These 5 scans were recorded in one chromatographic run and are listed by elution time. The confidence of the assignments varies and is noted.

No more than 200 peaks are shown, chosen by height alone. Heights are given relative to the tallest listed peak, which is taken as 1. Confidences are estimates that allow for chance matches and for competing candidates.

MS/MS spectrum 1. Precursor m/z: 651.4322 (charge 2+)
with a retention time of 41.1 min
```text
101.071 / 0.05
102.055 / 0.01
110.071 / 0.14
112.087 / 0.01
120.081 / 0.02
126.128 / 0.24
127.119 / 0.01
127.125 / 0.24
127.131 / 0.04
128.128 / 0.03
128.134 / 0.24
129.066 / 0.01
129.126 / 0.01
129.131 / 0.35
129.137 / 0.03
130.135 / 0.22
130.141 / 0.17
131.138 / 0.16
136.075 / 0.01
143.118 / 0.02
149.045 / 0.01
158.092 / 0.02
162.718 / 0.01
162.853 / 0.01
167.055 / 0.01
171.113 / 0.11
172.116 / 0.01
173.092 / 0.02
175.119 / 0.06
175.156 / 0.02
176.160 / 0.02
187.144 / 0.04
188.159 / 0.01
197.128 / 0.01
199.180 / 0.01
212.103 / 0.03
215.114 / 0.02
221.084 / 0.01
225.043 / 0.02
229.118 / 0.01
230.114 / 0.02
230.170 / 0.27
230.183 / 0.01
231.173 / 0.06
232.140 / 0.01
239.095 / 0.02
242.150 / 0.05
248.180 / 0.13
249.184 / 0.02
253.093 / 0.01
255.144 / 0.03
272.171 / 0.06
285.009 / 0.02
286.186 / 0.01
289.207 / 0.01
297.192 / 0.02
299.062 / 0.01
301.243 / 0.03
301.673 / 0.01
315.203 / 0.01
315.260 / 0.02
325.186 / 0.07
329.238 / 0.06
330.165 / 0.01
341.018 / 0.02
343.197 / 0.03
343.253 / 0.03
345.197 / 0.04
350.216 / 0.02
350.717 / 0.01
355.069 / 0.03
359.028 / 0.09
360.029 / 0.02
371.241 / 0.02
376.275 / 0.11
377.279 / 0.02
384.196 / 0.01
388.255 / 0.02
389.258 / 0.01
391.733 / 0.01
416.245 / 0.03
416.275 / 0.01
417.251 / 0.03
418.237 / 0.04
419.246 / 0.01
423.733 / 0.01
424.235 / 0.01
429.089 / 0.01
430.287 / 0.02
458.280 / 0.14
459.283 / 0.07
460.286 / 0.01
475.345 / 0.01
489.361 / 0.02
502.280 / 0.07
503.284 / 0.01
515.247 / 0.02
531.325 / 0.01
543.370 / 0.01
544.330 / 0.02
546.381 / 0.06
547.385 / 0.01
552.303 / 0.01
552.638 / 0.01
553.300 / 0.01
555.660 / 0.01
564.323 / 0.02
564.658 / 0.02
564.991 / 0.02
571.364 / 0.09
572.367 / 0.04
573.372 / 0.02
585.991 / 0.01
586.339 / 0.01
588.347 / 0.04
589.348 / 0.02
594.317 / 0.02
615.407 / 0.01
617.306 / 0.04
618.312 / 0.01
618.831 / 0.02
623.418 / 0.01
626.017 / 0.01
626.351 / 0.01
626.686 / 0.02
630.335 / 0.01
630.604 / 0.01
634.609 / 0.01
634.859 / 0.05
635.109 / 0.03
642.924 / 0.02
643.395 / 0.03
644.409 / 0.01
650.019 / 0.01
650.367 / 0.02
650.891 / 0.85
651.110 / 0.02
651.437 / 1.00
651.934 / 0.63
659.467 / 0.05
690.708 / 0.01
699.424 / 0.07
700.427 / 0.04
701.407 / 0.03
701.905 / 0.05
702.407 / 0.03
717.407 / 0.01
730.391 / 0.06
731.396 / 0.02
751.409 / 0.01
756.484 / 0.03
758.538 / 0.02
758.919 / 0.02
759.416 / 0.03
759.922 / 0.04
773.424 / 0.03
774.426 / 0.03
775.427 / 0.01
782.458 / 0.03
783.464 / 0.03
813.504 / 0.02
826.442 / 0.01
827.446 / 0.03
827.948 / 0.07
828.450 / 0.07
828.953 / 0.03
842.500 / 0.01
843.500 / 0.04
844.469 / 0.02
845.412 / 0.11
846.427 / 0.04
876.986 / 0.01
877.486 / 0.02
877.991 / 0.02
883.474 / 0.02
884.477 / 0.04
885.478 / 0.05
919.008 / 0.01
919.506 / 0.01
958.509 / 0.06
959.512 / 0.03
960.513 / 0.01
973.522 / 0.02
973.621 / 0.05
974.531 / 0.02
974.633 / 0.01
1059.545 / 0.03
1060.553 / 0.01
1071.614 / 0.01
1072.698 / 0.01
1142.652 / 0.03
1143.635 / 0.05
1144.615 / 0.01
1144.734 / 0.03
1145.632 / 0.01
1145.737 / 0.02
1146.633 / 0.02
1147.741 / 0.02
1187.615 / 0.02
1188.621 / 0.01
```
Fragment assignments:
* 101.071 = Q immonium
* 126.128 = reporter ion
* 127.119 = reporter ion
* 127.125 = reporter ion
* 127.131 = reporter ion
* 128.128 = reporter ion
* 128.134 = reporter ion
* 129.126 = reporter ion
* 129.131 = reporter ion
* 129.137 = reporter ion
* 130.135 = reporter ion
* 130.141 = reporter ion
* 131.138 = reporter ion
* 230.170 = tag ion
* 231.173 = tag ion 13C
* 301.243 = a1
* 329.238 = b1
* 376.275 = y1
* 377.279 = y1 13C
* 416.275 = b2
* 489.361 = y2
* 544.330 = b3
* 546.381 = y3
* 547.385 = y3 13C
* 615.407 = a4
* 642.924 = precursor-NH3++
* 643.395 = b4
* 659.467 = y4
* 756.484 = b5
* 758.538 = y5
* 813.504 = b6
* 973.621 = y7
Sequence: [TMT6plex]-VSQVLGLK[TMT6plex] [80%]
Precursor neutral mass: 1300.850 Da

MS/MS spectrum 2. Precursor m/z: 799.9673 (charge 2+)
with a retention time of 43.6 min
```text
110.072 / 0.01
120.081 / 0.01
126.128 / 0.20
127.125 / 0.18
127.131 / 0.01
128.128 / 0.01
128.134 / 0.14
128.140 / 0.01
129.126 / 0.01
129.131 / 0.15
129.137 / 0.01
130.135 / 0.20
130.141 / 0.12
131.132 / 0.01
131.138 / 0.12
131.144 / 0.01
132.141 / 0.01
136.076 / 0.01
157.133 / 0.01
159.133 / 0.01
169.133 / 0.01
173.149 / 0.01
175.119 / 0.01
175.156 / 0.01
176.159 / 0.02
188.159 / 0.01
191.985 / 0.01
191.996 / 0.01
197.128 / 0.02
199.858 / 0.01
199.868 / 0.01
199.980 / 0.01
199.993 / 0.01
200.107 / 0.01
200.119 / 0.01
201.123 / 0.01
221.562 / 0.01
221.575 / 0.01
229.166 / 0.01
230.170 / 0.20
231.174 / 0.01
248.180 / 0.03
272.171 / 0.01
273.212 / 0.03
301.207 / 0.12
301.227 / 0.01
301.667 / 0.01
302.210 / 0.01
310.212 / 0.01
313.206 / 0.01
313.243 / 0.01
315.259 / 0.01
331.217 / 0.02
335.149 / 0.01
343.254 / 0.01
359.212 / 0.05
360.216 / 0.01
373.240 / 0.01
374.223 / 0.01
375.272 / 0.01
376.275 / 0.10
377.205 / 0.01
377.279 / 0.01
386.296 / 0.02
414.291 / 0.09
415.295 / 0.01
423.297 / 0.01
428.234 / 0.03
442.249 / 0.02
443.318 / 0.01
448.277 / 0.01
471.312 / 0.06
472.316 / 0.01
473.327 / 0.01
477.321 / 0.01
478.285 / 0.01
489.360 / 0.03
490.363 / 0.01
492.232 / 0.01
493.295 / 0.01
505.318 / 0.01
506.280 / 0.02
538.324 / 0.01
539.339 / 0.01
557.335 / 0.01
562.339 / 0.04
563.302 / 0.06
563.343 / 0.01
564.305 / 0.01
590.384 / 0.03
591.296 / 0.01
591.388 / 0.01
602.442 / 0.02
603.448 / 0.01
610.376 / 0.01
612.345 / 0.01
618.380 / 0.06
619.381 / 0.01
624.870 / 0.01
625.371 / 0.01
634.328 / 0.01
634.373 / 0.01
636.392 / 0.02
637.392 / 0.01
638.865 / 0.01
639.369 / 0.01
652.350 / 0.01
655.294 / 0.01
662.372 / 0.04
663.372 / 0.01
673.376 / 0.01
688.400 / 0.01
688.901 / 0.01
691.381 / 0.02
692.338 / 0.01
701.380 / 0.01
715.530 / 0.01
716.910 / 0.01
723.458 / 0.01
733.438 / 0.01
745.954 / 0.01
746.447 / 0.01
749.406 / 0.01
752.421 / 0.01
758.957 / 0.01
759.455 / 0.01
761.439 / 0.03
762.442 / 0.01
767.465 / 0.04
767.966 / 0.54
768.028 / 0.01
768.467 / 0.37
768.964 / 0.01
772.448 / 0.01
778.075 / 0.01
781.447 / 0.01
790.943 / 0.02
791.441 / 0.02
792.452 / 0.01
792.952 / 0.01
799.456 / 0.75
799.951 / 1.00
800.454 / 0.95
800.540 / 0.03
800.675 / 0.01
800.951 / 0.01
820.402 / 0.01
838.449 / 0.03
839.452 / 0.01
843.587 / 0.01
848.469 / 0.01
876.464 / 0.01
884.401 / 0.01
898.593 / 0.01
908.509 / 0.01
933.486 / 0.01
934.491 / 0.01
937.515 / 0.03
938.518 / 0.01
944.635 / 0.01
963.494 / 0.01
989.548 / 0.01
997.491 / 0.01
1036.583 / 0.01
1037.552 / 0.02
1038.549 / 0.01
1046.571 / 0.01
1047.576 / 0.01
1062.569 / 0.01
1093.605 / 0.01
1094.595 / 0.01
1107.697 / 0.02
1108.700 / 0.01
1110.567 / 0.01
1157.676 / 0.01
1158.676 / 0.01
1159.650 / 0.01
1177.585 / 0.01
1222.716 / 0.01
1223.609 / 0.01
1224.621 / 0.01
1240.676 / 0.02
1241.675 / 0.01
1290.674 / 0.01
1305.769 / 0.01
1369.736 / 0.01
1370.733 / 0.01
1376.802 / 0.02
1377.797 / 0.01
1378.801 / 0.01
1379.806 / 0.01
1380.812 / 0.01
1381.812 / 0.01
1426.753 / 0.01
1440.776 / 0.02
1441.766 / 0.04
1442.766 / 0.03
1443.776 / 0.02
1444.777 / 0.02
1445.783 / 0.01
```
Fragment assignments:
* 126.128 = reporter ion
* 127.125 = reporter ion
* 127.131 = reporter ion
* 128.128 = reporter ion
* 128.134 = reporter ion
* 128.140 = reporter ion
* 129.126 = reporter ion
* 129.131 = reporter ion
* 129.137 = reporter ion
* 130.135 = reporter ion
* 130.141 = reporter ion
* 131.132 = reporter ion
* 131.138 = reporter ion
* 131.144 = reporter ion
* 132.141 = reporter ion 13C
* 136.076 = Y immonium
* 230.170 = tag ion
* 231.174 = tag ion 13C
* 376.275 = y1
* 377.205 = b1
* 377.279 = y1 13C
* 428.234 = b2-CH4SO
* 489.360 = y2
* 490.363 = y2 13C
* 492.232 = b2
* 591.296 = b3-CH4SO
* 602.442 = y3
* 603.448 = y3 13C
* 655.294 = b3
* 715.530 = y4
* 767.966 = precursor-CH4SO++
* 768.467 = precursor-CH4SO++ 13C
* 768.964 = precursor-CH4SO++ 13C2
* 820.402 = b5-CH4SO
* 843.587 = y5
* 884.401 = b5
* 933.486 = b6-CH4SO
* 934.491 = b6-CH4SO 13C
* 944.635 = y6
* 997.491 = b6
* 1046.571 = b7-CH4SO
* 1047.576 = b7-CH4SO 13C
* 1107.697 = y7
* 1108.700 = y7 13C
* 1110.567 = b7
* 1159.650 = b8-CH4SO
* 1222.716 = y8
Sequence: [TMT6plex]-M[Oxidation]DYTQILLK[TMT6plex] [90%]
Modifications: a TMT 6/10/11-plex tag on the N-terminus, oxidation on M1 and a TMT 6/10/11-plex tag on K9 | Formula: C67[13C]8H125N13[15N]2O20S | Precursor error: +2.8 ppm | Matched intensity: 36% | Backbone bonds with an ion: 8 of 8 | Species: Oceanidesulfovibrio marinus | Precursor neutral mass: 1597.920 Da | Order not shown by the fragments: none

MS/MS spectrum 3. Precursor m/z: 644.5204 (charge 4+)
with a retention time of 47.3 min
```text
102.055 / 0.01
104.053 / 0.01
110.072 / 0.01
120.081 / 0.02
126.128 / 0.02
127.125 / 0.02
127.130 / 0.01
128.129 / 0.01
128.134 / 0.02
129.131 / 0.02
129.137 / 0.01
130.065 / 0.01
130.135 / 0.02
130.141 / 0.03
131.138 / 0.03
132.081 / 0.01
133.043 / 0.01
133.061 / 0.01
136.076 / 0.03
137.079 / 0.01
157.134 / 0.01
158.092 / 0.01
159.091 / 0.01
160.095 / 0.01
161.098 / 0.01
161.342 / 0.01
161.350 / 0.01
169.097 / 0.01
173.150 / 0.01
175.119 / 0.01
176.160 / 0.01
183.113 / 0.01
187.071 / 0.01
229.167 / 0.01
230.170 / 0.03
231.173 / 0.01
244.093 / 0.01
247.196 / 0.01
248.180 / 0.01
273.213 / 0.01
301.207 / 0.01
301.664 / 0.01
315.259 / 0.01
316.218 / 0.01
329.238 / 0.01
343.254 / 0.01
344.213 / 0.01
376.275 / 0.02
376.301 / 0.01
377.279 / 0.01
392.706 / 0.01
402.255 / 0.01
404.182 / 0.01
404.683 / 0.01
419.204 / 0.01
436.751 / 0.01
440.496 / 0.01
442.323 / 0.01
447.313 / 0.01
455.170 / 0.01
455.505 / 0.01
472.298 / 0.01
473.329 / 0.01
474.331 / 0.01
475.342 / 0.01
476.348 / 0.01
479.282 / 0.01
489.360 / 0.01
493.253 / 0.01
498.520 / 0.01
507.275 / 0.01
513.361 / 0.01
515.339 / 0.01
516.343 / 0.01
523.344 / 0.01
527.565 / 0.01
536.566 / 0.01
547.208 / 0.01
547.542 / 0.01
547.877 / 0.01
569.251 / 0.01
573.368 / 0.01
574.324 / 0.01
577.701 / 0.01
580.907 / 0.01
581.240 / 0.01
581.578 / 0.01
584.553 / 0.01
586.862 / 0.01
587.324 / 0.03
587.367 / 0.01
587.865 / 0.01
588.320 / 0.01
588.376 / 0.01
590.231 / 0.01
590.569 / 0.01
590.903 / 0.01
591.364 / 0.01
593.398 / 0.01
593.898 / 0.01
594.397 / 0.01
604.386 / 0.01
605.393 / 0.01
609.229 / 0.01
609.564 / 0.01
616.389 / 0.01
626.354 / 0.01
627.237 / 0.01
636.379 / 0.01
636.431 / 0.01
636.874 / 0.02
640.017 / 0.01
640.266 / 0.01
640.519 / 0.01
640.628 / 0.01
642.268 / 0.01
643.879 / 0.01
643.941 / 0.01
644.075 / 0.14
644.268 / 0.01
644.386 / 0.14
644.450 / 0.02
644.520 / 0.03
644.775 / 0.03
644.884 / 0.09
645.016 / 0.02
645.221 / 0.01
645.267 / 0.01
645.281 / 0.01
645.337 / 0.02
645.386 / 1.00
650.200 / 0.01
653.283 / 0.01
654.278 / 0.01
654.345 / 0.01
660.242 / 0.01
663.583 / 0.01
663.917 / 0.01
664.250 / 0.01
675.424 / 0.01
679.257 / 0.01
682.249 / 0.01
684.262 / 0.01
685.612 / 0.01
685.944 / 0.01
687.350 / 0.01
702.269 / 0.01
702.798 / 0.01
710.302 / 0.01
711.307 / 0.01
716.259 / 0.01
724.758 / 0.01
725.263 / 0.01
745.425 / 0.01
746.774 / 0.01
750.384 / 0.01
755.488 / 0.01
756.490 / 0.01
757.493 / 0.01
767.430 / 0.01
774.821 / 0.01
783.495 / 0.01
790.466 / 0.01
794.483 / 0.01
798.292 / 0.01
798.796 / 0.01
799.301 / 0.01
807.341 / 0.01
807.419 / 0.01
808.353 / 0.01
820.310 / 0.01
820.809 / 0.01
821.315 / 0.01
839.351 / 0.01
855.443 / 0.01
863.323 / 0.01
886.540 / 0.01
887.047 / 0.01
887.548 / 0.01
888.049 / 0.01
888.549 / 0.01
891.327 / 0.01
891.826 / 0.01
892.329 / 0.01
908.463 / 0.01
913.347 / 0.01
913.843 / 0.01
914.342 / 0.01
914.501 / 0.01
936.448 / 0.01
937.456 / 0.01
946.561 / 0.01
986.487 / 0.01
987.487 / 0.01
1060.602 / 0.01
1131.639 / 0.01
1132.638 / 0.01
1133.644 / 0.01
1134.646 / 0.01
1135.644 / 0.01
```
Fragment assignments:
* 102.055 = E immonium
* 120.081 = F immonium
* 126.128 = reporter ion
* 127.125 = reporter ion
* 127.130 = reporter ion
* 128.129 = reporter ion
* 128.134 = reporter ion
* 129.131 = reporter ion
* 129.137 = reporter ion
* 130.135 = reporter ion
* 130.141 = reporter ion
* 131.138 = reporter ion
* 133.043 = C(cam) immonium
* 136.076 = Y immonium
* 137.079 = Y immonium 13C
* 158.092 = y1-NH3
* 159.091 = W immonium
* 160.095 = W immonium 13C
* 175.119 = y1
* 230.170 = tag ion
* 231.173 = tag ion 13C
* 315.259 = a1
* 343.254 = b1
* 404.182 = y7++
* 404.683 = y7++ 13C
* 419.204 = y3-NH3
* 472.298 = b2
* 493.253 = y4
* 587.324 = b3
* 640.017 = precursor-H2O++++
* 640.266 = precursor-NH3++++
* 640.519 = precursor-NH3++++ 13C
* 644.520 = precursor++++
* 644.775 = precursor++++ 13C
* 653.283 = y5
* 654.278 = y11-H2O++
* 710.302 = y6
* 711.307 = y6 13C
* 746.774 = y12++
* 750.384 = b4
* 807.419 = b5
* 820.310 = y13++
* 820.809 = y13++ 13C
* 821.315 = y13++ 13C2
* 913.347 = y15++
* 913.843 = y15++ 13C
* 914.342 = y15++ 13C2
* 936.448 = b6
* 937.456 = b6 13C
Sequence: [TMT6plex]-IEDYGEFETAWC[Carbamidomethyl]PGC[Carbamidomethyl]GNFR, carrying a calcium ion in place of two protons (+37.947 Da) at an undetermined site [90%]
Precursor neutral mass: 2574.052 Da

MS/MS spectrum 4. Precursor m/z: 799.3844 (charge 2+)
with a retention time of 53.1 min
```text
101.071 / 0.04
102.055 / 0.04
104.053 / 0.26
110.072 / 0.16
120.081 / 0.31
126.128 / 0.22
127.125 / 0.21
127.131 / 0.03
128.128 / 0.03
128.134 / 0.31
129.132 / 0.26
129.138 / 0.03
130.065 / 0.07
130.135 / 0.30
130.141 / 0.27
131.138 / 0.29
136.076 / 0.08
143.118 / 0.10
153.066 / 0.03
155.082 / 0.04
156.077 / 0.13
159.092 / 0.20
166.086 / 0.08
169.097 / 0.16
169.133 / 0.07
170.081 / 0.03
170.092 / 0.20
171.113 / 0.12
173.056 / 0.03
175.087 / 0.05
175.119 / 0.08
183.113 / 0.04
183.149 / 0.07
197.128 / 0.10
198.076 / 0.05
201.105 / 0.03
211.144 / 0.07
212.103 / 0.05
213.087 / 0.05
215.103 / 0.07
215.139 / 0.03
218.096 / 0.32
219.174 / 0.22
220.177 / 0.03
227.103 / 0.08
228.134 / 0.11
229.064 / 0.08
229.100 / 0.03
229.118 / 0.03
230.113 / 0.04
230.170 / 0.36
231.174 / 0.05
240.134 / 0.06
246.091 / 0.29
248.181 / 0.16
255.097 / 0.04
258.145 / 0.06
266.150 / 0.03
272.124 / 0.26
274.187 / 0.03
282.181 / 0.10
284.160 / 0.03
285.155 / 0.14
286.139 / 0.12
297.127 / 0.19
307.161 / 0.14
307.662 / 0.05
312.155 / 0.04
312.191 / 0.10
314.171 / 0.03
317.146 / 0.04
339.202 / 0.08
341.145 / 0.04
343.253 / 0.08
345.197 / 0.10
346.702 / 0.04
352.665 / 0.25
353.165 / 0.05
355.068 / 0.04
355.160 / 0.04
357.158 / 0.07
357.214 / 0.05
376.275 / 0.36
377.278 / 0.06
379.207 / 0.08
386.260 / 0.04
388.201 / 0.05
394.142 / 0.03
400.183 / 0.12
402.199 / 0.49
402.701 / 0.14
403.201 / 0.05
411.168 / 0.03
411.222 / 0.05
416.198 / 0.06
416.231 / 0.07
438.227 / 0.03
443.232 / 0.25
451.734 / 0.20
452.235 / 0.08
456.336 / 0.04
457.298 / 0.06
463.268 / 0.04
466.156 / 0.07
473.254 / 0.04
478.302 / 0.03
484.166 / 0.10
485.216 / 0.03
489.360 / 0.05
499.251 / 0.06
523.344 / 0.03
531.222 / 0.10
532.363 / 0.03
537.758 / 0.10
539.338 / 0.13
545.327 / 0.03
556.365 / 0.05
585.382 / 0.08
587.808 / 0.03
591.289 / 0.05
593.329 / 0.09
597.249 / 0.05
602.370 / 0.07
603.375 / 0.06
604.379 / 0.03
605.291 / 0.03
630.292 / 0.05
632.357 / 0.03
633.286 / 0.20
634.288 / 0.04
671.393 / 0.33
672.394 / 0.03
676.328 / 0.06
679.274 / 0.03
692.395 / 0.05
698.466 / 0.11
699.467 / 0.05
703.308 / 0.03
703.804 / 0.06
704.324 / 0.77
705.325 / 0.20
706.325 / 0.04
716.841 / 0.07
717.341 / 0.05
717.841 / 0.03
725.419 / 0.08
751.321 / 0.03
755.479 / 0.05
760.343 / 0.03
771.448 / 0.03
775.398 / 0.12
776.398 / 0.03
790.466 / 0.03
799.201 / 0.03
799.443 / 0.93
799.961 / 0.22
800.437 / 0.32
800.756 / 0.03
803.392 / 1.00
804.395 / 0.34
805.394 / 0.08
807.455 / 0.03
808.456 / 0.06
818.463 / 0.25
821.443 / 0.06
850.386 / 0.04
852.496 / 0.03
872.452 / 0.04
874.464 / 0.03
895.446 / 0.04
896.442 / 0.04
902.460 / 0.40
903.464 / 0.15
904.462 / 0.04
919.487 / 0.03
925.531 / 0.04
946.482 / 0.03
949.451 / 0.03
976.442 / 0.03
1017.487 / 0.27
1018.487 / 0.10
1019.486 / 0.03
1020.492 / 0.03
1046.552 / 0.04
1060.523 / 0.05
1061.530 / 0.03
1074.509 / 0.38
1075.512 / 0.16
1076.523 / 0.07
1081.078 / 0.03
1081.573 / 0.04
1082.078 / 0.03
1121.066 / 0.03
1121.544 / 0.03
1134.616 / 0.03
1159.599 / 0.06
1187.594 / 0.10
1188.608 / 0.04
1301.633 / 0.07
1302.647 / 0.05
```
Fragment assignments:
* 104.053 = M immonium
* 120.081 = F immonium
* 126.128 = reporter ion
* 127.125 = reporter ion
* 127.131 = reporter ion
* 128.128 = reporter ion
* 128.134 = reporter ion
* 129.132 = reporter ion
* 129.138 = reporter ion
* 130.135 = reporter ion
* 130.141 = reporter ion
* 131.138 = reporter ion
* 166.086 = y1
* 230.170 = tag ion
* 231.174 = tag ion 13C
* 272.124 = VDG internal
* 285.155 = GLN internal
* 286.139 = DGL internal
* 297.127 = y2
* 314.171 = VVD internal
* 345.197 = b1
* 394.142 = y3-NH3
* 400.183 = DGLN internal
* 411.168 = y3
* 416.198 = GLNM internal
* 416.231 = b2
* 473.254 = b3
* 605.291 = a4
* 633.286 = b4
* 634.288 = b4 13C
* 676.328 = a5
* 679.274 = y6-NH3
* 704.324 = b5
* 705.325 = b5 13C
* 706.325 = b5 13C2
* 775.398 = a6
* 776.398 = a6 13C
* 803.392 = b6
* 804.395 = b6 13C
* 805.394 = b6 13C2
* 874.464 = a7
* 902.460 = b7
* 903.464 = b7 13C
* 904.462 = b7 13C2
* 1017.487 = b8
* 1018.487 = b8 13C
* 1019.486 = b8 13C2
* 1020.492 = b8 13C3
* 1074.509 = b9
* 1075.512 = b9 13C
* 1076.523 = b9 13C2
* 1159.599 = a10
* 1187.594 = b10
* 1301.633 = b11
* 1302.647 = b11 13C
Sequence: [TMT6plex]-DAGC[Carbamidomethyl]AVVDGLNMF [99%]
Modifications: a TMT 6/10/11-plex tag on the N-terminus and carbamidomethylation on C4 | Formula: C65[13C]4H109N16[15N]O22S2 | Precursor error: +4.0 ppm | Matched intensity: 43% | Backbone bonds with an ion: 12 of 12 | Species: Oceanidesulfovibrio marinus | Precursor neutral mass: 1596.754 Da | Order not shown by the fragments: none

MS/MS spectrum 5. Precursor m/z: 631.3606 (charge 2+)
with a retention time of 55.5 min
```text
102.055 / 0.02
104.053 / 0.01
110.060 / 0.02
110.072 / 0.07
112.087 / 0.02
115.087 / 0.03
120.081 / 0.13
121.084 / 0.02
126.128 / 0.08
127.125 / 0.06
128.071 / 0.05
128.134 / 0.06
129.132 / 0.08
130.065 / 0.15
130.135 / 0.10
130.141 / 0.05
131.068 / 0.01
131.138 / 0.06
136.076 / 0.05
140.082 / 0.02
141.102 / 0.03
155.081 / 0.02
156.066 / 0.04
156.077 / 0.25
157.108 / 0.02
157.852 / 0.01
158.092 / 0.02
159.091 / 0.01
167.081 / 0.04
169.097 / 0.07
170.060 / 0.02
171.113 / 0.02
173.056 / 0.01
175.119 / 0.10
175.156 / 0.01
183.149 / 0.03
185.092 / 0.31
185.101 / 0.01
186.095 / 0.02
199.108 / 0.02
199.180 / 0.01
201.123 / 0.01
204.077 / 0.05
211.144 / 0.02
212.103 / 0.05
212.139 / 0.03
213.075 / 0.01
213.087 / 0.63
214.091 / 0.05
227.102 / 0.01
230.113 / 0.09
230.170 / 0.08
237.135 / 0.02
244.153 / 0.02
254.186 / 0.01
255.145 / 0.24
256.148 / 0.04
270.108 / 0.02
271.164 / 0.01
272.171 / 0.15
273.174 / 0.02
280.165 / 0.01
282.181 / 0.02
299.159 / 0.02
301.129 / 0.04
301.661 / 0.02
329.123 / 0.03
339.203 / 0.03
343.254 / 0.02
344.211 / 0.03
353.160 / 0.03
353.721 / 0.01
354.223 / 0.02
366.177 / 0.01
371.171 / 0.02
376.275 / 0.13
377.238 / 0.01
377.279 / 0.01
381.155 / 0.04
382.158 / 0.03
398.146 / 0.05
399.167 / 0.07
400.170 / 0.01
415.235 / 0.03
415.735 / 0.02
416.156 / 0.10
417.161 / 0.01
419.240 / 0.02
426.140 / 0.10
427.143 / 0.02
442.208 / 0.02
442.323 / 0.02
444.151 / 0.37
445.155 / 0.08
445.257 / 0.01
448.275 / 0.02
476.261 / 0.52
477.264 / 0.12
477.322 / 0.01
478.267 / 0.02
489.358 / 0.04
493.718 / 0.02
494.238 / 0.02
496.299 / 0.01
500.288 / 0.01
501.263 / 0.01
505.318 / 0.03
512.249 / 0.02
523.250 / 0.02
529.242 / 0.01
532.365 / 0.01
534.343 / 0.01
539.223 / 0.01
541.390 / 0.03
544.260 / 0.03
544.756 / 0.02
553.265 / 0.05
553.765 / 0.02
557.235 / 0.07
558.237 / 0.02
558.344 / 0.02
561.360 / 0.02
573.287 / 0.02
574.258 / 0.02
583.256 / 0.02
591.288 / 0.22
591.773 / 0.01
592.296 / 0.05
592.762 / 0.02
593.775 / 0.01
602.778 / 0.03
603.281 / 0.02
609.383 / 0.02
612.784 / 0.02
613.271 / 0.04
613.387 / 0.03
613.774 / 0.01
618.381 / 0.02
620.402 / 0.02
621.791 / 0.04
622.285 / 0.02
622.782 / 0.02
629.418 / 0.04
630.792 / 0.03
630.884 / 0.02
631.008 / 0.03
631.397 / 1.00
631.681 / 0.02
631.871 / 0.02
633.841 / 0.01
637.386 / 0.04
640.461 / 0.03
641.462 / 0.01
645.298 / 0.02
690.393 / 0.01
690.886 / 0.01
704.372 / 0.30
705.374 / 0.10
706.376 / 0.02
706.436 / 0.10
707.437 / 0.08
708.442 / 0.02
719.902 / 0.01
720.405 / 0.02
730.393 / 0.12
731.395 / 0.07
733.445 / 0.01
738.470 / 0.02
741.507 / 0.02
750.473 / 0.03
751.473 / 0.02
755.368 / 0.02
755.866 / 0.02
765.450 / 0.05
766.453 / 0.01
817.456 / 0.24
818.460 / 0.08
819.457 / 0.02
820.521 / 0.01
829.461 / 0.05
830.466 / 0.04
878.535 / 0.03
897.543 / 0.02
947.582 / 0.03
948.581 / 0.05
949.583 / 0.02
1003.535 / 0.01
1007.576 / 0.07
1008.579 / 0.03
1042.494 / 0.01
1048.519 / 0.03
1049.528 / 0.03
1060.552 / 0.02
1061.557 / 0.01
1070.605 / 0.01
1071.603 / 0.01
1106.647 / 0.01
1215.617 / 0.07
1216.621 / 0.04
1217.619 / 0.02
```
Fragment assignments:
* 102.055 = E immonium
* 110.072 = H immonium
* 120.081 = F immonium
* 121.084 = F immonium 13C
* 126.128 = reporter ion
* 127.125 = reporter ion
* 128.134 = reporter ion
* 129.132 = reporter ion
* 130.135 = reporter ion
* 130.141 = reporter ion
* 131.138 = reporter ion
* 156.077 = y1
* 230.170 = tag ion
* 237.135 = y2-H2O
* 255.145 = y2
* 256.148 = y2 13C
* 366.177 = y3-H2O
* 377.238 = b1
* 448.275 = b2
* 561.360 = b3
* 618.381 = b4
* 765.450 = b5
* 766.453 = b5 13C
* 878.535 = b6
* 1007.576 = b7
* 1008.579 = b7 13C
* 1106.647 = b8
Sequence: [TMT6plex]-FAIGFLEVH [80%]
Precursor neutral mass: 1260.707 Da

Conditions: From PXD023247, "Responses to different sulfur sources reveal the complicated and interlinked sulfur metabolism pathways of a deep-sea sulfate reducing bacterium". The specimen is from Oceanidesulfovibrio marinus. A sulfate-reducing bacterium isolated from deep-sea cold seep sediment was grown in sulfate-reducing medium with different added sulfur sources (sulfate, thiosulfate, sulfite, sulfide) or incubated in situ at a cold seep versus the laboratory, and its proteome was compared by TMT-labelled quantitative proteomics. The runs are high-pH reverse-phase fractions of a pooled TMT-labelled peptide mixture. Sample conditions: run type: fraction series; strain: CS1; material: cells. Protease: trypsin. Acquired on Q Exactive Plus with HCD.